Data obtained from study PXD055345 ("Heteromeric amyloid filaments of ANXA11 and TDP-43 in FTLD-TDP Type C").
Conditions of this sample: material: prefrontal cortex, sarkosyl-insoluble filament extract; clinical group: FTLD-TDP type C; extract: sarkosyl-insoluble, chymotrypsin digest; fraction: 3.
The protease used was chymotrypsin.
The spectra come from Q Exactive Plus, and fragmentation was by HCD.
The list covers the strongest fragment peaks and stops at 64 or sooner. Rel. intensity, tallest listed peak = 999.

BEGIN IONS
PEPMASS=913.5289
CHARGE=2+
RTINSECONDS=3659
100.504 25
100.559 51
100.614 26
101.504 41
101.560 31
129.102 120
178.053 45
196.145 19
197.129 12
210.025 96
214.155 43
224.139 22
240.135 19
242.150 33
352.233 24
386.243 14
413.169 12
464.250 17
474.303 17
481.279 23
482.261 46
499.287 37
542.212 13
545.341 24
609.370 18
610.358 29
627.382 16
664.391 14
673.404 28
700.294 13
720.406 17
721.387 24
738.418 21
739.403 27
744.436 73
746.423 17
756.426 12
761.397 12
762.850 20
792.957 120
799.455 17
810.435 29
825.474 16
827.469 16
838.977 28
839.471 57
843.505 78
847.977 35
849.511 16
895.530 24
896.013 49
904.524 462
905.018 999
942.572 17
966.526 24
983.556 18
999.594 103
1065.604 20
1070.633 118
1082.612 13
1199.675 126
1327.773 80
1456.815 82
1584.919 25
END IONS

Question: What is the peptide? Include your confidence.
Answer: QLKEKEAGVVAQARSVL
Estimated confidence: firm, 99%

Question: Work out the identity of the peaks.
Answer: 905.018 prec-17^2, 904.524 prec-18^2, 1199.675 y12, 792.957 y15^2, 1070.633 y11, 999.594 y10, 1456.815 y14, 1327.773 y13, 843.505 y8, 744.436 y7, 839.471 b16-17^2, 482.261 b4-17, 214.155 a2, 499.287 b4, 847.977 b16^2, 242.150 b2, 810.435 b7-17, 610.358 b5-17, 838.977 b16-18^2, 673.404 y6, 739.403 b6-17, 1584.919 y15, 545.341 y5, 352.233 b3-18, 966.526 b9-17, 481.279 b4-18, 224.139 b2-18, 738.418 b6-18, 1065.604 b10-17, 983.556 b9, 609.370 b5-18, 942.572 y9, 474.303 y4, 746.423 b14-17^2, 627.382 b5, 827.469 b7, 386.243 int KEK, 664.391 y13^2, 1082.612 b10, 756.426 b6

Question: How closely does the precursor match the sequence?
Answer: theoretical_mz=913.5283; error=+0.6 ppm.

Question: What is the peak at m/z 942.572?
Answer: m/z 942.572 is y9: the last 9 residues (VVAQARSVL), charge 1+.

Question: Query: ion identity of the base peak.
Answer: The ion at m/z 905.018 is prec-17^2, corresponding to the whole peptide after loss of ammonia.

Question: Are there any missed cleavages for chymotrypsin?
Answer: Missed cleavages: 1; C-terminal to L2.